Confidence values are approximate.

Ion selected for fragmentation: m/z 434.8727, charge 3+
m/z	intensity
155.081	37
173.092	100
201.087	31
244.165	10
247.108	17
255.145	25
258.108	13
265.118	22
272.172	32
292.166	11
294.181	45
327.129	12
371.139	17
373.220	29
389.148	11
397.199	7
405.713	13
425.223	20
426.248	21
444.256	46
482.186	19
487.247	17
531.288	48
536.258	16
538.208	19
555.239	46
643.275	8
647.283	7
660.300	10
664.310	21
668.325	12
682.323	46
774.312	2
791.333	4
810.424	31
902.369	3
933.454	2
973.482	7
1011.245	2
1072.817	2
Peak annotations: y2 +FK 294.181, y3 +M 425.223, y5 +EQ 682.323, y6 +K 810.424, y6 2+ 405.713, y7 +Y 973.482, y7 2+ 487.247, b2 +AE 201.087, y4-NH3 536.258, y5-H2O 664.310, y6-NH3 2+ 397.199, a2 173.092, int(EQ) 258.108, int(YK) 292.166, int(EQM-H2O) 371.139, int(EQM) 389.148
First choice: AEEYKEQMFK - very strong
Elemental formula: C58H87N13O19S; Theoretical neutral mass: 1301.5962 Da; Precursor mass error: +0.1 ppm; Matched intensity: 48%; Bonds covered: 6 of 9; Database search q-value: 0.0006

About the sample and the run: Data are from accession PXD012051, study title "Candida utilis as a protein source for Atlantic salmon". The biological material was derived from Salmo salar. Sample conditions: material: blood plasma. Proteins were digested with trypsin. Instrument | Q Exactive.